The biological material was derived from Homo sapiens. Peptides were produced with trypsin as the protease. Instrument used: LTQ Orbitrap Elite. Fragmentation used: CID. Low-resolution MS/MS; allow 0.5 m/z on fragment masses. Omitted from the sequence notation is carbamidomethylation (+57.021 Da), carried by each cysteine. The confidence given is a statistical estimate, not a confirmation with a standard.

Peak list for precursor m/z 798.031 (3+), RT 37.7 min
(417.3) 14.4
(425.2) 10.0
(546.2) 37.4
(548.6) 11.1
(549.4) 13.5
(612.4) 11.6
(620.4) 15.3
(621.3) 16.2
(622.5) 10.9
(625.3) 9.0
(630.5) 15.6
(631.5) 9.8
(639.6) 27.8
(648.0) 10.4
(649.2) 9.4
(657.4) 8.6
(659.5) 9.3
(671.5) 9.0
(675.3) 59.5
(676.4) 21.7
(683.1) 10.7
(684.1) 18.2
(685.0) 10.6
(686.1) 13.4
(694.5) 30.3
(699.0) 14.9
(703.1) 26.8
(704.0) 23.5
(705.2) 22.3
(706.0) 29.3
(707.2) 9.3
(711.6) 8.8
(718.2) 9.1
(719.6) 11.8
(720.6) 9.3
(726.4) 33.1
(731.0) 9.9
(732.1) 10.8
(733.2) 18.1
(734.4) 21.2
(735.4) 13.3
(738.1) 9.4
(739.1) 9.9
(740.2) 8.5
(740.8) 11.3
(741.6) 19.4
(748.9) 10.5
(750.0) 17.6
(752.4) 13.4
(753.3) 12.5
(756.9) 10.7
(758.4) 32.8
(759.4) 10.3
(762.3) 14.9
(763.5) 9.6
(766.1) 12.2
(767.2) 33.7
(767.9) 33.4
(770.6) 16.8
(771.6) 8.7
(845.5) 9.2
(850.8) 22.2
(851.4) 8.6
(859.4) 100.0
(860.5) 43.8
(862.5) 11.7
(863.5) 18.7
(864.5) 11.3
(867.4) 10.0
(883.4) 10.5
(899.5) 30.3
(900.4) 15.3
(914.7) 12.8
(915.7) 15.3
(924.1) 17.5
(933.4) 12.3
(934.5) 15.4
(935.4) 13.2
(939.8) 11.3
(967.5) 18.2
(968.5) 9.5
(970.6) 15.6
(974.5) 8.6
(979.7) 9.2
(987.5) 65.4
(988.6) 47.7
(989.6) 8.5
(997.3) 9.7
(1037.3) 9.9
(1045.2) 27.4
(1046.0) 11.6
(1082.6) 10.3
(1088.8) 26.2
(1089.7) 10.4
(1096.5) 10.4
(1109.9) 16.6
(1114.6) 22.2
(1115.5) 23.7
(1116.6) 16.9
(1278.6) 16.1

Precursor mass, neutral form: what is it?
2391.071 Da, calculated as (m/z − 1.00728) × 3.

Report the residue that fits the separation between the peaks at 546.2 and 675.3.
A difference of 129.1 is observed; it matches glutamate (E), residue mass 129.0.

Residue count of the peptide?
It has 20 residues.

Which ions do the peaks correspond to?
417.3 → y_3
546.2 → y_4
675.3 → y_5
859.4 → y_7
987.5 → y_8
1115.5 → y_9
1278.6 → y_10
1088.8 → y_18(2+)
726.4 → y_18(3+)
767.2 → b_13(2+)
924.1 → b_16(2+)
657.4 → y_5-H2O
694.5 → b_12-H2O(2+)
758.4 → b_13-H2O(2+)
1045.2 → y_17(2+) or b_18(2+)
676.4 → y_5 M+1
860.5 → y_7 M+1
1116.6 → y_9 M+1

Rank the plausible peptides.
  SESPDHM[Oxidation]VSQYQQALEEIER - 0.99

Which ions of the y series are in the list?
y3, y4, y5, y7, y8, y9, y10 and y18.

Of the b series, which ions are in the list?
b13 and b16.

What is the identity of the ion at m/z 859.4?
The m/z 859.4 peak is y_7, meaning the last 7 residues (ALEEIER), charge 1+.